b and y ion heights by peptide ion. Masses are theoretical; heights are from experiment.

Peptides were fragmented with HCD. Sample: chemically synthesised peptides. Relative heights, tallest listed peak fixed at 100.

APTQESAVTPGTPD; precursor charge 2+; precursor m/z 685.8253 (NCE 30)
- peak(134.045, 3) <y1>
- peak(169.097, 2) <b2>
- peak(231.098, 100) <y2>
- peak(332.145, 3) <y3>
- peak(398.203, 2) <b4>
- peak(486.219, 17) <y5>
- peak(527.246, 4) <b5>
- peak(587.267, 5) <y6>
- peak(614.278, 4) <b6>
- peak(686.336, 22) <y7>
- peak(784.384, 10) <b8>
- peak(885.431, 9) <b9>
- peak(1039.505, 2) <b11>
- peak(1140.553, 8) <b12>

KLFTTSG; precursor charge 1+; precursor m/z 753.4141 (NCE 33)
- peak(163.071, 13) <y2>
- peak(242.186, 21) <b2>
- peak(264.119, 70) <y3>
- peak(365.167, 18) <y4>
- peak(389.255, 100) <b3>
- peak(490.302, 62) <b4>
- peak(512.235, 32) <y5>
- peak(591.350, 47) <b5>
- peak(625.319, 10) <y6>
- peak(678.382, 23) <b6>

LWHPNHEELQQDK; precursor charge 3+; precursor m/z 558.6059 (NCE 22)
- peak(147.113, 5) <y1>
- peak(300.171, 25) <b2>
- peak(393.196, 5) <b6^2>
- peak(437.230, 27) <b3>
- peak(445.217, 2) <y7^2>
- peak(457.717, 9) <b7^2>
- peak(513.746, 2) <y8^2>
- peak(518.257, 2) <y4>
- peak(522.238, 7) <b8^2>
- peak(619.294, 75) <y10^2>
- peak(631.341, 5) <y5>
- peak(687.823, 100) <y11^2>
- peak(760.384, 7) <y6>
- peak(764.352, 5) <b12^2>
- peak(780.863, 9) <y12^2>
- peak(785.384, 2) <b6>
- peak(889.426, 5) <y7>

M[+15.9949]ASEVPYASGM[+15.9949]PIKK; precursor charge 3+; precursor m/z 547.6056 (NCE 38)
- peak(147.113, 26) <y1>
- peak(219.080, 64) <b2>
- peak(275.208, 42) <y2>
- peak(306.112, 15) <b3>
- peak(345.204, 2) <y6^2>
- peak(388.292, 4) <y3>
- peak(388.720, 9) <y7^2>
- peak(424.239, 5) <y8^2>
- peak(435.154, 53) <b4>
- peak(485.345, 100) <y4>
- peak(505.771, 6) <y9^2>
- peak(534.223, 79) <b5>
- peak(554.297, 43) <y10^2>
- peak(603.831, 2) <y11^2>
- peak(631.276, 28) <b6>
- peak(632.380, 7) <y5>
- peak(689.401, 28) <y6>
- peak(776.433, 72) <y7>
- peak(794.339, 9) <b7>
- peak(847.471, 81) <y8>
- peak(1010.534, 28) <y9>
- peak(1107.587, 22) <y10>

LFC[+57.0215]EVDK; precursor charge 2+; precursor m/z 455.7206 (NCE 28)
- peak(147.113, 6) <y1>
- peak(261.160, 13) <b2>
- peak(262.140, 10) <y2>
- peak(325.644, 3) <y5^2>
- peak(361.208, 10) <y3>
- peak(399.179, 12) <y6^2>
- peak(421.190, 2) <b3>
- peak(490.251, 9) <y4>
- peak(650.281, 100) <y5>
- peak(797.350, 62) <y6>

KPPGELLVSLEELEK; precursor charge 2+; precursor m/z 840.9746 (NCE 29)
- peak(147.113, 7) <y1>
- peak(226.155, 9) <b2>
- peak(276.155, 7) <y2>
- peak(389.239, 5) <y3>
- peak(518.282, 4) <y4>
- peak(582.337, 2) <b11^2>
- peak(646.858, 3) <b12^2>
- peak(647.325, 2) <y5>
- peak(728.401, 9) <y13^2>
- peak(735.440, 2) <b7>
- peak(767.922, 2) <b14^2>
- peak(776.927, 100) <y14^2>
- peak(834.508, 5) <b8>
- peak(847.441, 8) <y7>
- peak(921.540, 2) <b9>
- peak(946.509, 6) <y8>
- peak(1034.625, 2) <b10>
- peak(1059.593, 4) <y9>
- peak(1163.667, 4) <b11>
- peak(1172.677, 3) <y10>
- peak(1292.710, 7) <b12>
- peak(1301.720, 1) <y11>
- peak(1358.741, 3) <y12>
- peak(1405.794, 3) <b13>
- peak(1455.794, 26) <y13>
- peak(1534.836, 3) <b14>
- peak(1552.847, 3) <y14>

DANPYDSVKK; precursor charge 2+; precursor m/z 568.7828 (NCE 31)
- peak(147.113, 8) <y1>
- peak(187.071, 30) <b2>
- peak(275.208, 10) <y2>
- peak(301.114, 13) <b3>
- peak(418.729, 33) <y7^2>
- peak(461.308, 11) <y4>
- peak(475.751, 10) <y8^2>
- peak(576.335, 9) <y5>
- peak(739.398, 14) <y6>
- peak(836.451, 100) <y7>
- peak(950.494, 12) <y8>

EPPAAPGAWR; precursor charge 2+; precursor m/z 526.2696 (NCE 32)
- peak(175.119, 5) <y1>
- peak(227.103, 4) <b2>
- peak(293.658, 5) <y5^2>
- peak(329.177, 1) <y6^2>
- peak(361.198, 2) <y2>
- peak(413.222, 17) <y8^2>
- peak(461.748, 11) <y9^2>
- peak(489.257, 4) <y4>
- peak(586.310, 100) <y5>
- peak(657.347, 20) <y6>
- peak(728.384, 13) <y7>
- peak(825.437, 52) <y8>

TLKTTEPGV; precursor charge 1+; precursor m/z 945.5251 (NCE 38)
- peak(175.108, 24) <y2>
- peak(215.139, 23) <b2>
- peak(272.160, 100) <y3>
- peak(343.234, 19) <b3>
- peak(444.282, 45) <b4>
- peak(545.329, 11) <b5>
- peak(674.372, 10) <b6>

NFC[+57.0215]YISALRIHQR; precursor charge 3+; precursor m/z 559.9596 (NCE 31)
- peak(175.119, 4) <y1>
- peak(262.119, 8) <b2>
- peak(422.149, 6) <b3>
- peak(440.236, 1) <y3>
- peak(447.275, 3) <y7^2>
- peak(490.791, 19) <y8^2>
- peak(547.333, 28) <y9^2>
- peak(553.320, 1) <y4>
- peak(628.865, 65) <y10^2>
- peak(708.880, 100) <y11^2>
- peak(782.414, 6) <y12^2>

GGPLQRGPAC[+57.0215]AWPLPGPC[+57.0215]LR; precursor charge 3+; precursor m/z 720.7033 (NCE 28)
- peak(175.119, 1) <y1>
- peak(212.103, 3) <b3>
- peak(325.187, 1) <b4>
- peak(350.184, 33) <y6^2>
- peak(417.733, 1) <b9^2>
- peak(455.252, 8) <y8^2>
- peak(497.748, 3) <b10^2>
- peak(533.267, 17) <b11^2>
- peak(545.286, 3) <y4>
- peak(548.292, 7) <y9^2>
- peak(602.308, 5) <y5>
- peak(609.347, 4) <b6>
- peak(626.306, 24) <b12^2>
- peak(674.833, 14) <b13^2>
- peak(699.361, 75) <y6>
- peak(731.375, 6) <b14^2>
- peak(812.445, 7) <y7>
- peak(834.458, 3) <b9>
- peak(909.497, 100) <y8>
- peak(918.461, 3) <y16^2>
- peak(975.003, 1) <y17^2>
- peak(994.489, 4) <b10>
- peak(1065.526, 21) <b11>
- peak(1095.577, 4) <y9>
- peak(1166.614, 2) <y10>
- peak(1251.605, 21) <b12>
- peak(1461.742, 3) <b14>